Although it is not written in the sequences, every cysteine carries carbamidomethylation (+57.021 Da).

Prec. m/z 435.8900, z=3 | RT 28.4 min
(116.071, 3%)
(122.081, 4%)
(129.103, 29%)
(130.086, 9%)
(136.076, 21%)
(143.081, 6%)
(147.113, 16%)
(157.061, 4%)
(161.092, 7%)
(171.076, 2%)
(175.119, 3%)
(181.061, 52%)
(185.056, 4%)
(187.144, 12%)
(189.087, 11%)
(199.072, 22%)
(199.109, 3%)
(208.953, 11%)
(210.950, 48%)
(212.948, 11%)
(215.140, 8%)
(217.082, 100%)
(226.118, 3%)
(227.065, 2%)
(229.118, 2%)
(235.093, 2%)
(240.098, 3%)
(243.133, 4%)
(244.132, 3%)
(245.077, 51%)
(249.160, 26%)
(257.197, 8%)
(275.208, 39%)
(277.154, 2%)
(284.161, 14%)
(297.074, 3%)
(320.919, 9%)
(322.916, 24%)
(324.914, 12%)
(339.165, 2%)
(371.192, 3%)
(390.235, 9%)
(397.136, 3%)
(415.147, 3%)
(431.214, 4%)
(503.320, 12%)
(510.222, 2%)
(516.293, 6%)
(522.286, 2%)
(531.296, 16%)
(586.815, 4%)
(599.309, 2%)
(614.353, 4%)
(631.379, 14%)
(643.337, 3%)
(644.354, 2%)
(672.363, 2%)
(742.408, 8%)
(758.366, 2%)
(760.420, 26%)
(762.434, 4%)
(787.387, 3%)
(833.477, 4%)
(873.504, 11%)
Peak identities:
m/z 147.113: y(1) +K
m/z 275.208: y(2) +K
m/z 390.235: y(3) +D
m/z 503.320: y(4) +I
m/z 631.379: y(5) +Q
m/z 760.420: y(6) +E
m/z 873.504: y(7) +I
m/z 531.296: y(9) 2+ +ST
m/z 245.077: b(2) +N(+0.98)E
m/z 129.103: y(1)-H2O
m/z 130.086: y(1)-NH3
m/z 257.197: y(2)-H2O
m/z 614.353: y(5)-NH3
m/z 742.408: y(6)-H2O
m/z 522.286: y(9)-H2O 2+
m/z 586.815: y(10)-H2O 2+
m/z 227.065: b(2)-H2O
m/z 415.147: b(4)-H2O
m/z 217.082: a(2)
m/z 161.092: int. ST-CO
m/z 171.076: int. ST-H2O
m/z 187.144: int. TI-CO
m/z 189.087: int. ST
m/z 215.140: int. TI
m/z 229.118: int. ID
m/z 243.133: int. IE
m/z 244.132: int. DK
m/z 371.192: int. IEQ
m/z 431.214: int. ESTI
Top hit: N(+0.98)ESTIEQIDKK - 99%
Chemical formula: C54H92N14O23
Calculated monoisotopic mass: 1304.6460 Da
Mass error: +1.7 ppm

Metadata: Sample organism: Homo sapiens. The sample was digested using trypsin. Precursors were fragmented using HCD.